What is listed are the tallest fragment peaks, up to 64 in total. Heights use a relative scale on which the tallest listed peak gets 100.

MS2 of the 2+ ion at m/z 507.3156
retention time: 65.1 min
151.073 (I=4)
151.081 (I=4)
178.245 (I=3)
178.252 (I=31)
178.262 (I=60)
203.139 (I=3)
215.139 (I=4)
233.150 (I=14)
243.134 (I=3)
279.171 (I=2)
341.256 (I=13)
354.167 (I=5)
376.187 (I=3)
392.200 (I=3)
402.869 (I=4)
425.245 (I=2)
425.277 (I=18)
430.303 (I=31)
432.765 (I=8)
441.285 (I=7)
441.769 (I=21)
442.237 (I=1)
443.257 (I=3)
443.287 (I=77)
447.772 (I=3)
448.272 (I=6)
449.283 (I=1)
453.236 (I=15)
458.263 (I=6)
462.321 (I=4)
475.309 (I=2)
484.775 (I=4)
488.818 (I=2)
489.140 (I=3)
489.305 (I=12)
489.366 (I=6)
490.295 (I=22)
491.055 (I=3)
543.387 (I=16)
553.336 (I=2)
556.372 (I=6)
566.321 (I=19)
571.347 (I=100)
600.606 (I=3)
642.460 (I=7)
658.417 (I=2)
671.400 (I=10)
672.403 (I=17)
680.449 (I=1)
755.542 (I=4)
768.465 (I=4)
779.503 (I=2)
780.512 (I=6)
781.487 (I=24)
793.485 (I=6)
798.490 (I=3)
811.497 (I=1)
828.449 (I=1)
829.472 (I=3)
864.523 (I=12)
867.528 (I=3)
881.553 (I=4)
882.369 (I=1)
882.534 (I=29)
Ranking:
#1 EEIVLKVAI (near certain, 99%)
Molecular formula: C47H84N10O14
Calculated monoisotopic mass: 1012.6168 Da
Error: -0.2 ppm
Explained intensity: 27%
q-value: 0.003
Residues whose order the peaks leave open: K6-V7
Peaks accounted for: 203.139 is y2, 341.256 is internal VLK, 354.167 is b3-H2O, 430.303 is y4, 432.765 is b8-H2O 2+, 441.769 is b8 2+, 453.236 is b4-H2O, 543.387 is y5, 566.321 is b5-H2O, 642.460 is y6, 755.542 is y7, 793.485 is b7-H2O, 811.497 is b7, 864.523 is b8-H2O, 882.534 is b8
Apparently also in the isolation window: KLSEIPLTL, charge 2, m/z 507.32; its peaks: 233.150 is y2, 443.287 is y4, 458.263 is b4, 556.372 is y5, 571.347 is b5, 781.487 is b7

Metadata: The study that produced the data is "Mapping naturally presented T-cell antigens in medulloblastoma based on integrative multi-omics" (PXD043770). Material from Homo sapiens was analysed. Tissue lysed in CHAPS buffer; HLA-I (W6/32) and HLA-II (Tü39/L243) immunoaffinity purification, TFA elution, ultrafiltration; some ZipTip C18 desalted, others direct injection; label-free DDA on Orbitrap Fusion Lumos. The sample: material: brain tumor tissue; clinical group: medulloblastoma; extract: HLA class I immunoprecipitation (W6/32). Protease treatment was omitted before the peptides were measured. Run on Orbitrap Fusion Lumos, fragmented with CID.